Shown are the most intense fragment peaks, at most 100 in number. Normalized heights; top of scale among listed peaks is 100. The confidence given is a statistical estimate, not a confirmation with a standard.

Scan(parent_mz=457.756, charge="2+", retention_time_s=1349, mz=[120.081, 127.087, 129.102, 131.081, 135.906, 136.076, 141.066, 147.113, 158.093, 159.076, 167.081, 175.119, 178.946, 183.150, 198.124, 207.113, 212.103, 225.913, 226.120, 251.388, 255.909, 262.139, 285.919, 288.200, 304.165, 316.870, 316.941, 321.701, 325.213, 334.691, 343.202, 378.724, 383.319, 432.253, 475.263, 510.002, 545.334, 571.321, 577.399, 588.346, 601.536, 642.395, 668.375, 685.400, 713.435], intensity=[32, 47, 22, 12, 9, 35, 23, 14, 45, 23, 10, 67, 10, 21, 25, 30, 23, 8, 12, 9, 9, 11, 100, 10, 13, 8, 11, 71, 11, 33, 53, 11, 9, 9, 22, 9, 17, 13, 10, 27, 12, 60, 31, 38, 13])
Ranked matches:
- ASAPLK[Carbamyl]ER (90%)
Formula: C38H67N13O13; Theoretical neutral mass: 913.4981 Da; Explained intensity: 40%; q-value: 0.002; From protein: Beta'-coat protein (PTSG_04177, F2U6T9); Organism: Salpingoeca rosetta; Neutral mass: 913.497 Da; Residues whose order the peaks leave open: A1-S2
Labelled peaks: 175.119 y1+, 304.165 y2+, 475.263 y3+, 588.346 y4+, 685.400 y5+, 343.202 y5++, 378.724 y6++, 159.076 b2+, 158.093 y1-NH3+, 571.321 y4-NH3+, 668.375 y5-NH3+, 334.691 y5-NH3++, 141.066 b2-H2O+, 212.103 b3-H2O+, 131.081 a2+

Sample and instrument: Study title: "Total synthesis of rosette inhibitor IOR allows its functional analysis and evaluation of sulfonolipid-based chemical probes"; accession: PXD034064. Enzymatic digestion was performed using trypsin.